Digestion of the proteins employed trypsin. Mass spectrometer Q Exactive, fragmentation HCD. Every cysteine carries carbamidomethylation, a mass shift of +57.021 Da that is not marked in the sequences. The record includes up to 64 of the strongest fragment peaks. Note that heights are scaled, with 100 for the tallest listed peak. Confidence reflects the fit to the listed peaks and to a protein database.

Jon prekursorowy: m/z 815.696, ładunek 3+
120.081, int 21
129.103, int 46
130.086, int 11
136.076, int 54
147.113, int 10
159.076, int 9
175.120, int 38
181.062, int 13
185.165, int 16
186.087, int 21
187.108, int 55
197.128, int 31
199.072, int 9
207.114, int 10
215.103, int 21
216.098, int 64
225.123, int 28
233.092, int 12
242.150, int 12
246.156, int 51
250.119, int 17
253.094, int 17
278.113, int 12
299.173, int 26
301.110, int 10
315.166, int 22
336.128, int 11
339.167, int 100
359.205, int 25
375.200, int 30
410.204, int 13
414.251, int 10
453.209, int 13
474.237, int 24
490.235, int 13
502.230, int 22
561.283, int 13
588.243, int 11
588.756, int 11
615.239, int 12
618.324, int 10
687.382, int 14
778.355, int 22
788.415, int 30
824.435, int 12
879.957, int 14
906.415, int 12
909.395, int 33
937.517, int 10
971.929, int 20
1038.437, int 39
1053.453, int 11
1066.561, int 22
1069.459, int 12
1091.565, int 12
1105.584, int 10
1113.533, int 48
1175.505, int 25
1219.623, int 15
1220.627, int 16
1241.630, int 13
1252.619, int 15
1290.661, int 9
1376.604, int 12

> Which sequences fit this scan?
1. QLNYDAIHDTVHEMCKDEAR (0.90)

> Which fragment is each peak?
136.076	imm. Y
175.120	y1
225.123	b2-NH3
242.150	b2
246.156	y2
339.167	b3-NH3
375.200	y3
453.209	int HDTV
502.230	b4-NH3
618.324	y5
778.355	y6
906.415	y15 2+
909.395	y7
1038.437	y8
1175.505	y9
Probable second peptide in the scan: VIEGQNGLFIAMPSR [z=2] - y3 359.205, y5 561.283, y10 1105.584, y12 1290.661